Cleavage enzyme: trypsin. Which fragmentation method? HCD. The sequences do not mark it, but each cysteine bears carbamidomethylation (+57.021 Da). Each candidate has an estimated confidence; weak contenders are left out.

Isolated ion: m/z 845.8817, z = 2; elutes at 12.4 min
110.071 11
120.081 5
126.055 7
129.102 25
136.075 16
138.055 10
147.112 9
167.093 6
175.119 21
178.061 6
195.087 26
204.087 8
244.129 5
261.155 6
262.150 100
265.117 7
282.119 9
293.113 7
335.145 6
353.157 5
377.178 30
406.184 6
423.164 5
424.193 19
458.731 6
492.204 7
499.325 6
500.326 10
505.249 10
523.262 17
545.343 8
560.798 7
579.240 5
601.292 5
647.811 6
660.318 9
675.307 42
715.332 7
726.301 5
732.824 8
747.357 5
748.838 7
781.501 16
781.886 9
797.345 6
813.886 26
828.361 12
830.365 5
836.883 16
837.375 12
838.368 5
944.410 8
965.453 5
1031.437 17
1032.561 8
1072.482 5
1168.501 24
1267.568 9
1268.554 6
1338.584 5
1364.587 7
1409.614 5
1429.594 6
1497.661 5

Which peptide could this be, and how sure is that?
GHSAAVHSFAFSN(deam)DSR (99%)

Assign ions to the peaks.
imm. H: 110.071
imm. F: 120.081
a2: 167.093
y1: 175.119
b2: 195.087
y2: 262.150
b3: 282.119
b4-H2O: 335.145
b4: 353.157
y3: 377.178
b5-H2O: 406.184
b5: 424.193
y4: 492.204
b6-H2O: 505.249
b6: 523.262
y5: 579.240
b7: 660.318
y6: 726.301
b8: 747.357
y14++: 748.838
y7: 797.345
p-H2O++: 836.883
p-NH3++: 837.375
y8: 944.410
b10: 965.453
y9: 1031.437
y10: 1168.501
y11: 1267.568
b14: 1429.594

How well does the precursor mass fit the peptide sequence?
Using the theoretical m/z of 845.8820, one obtains an error of -0.4 ppm.

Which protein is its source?
Transducin beta-like protein 2 (TBL2, Q9Y4P3), residues 277 to 292.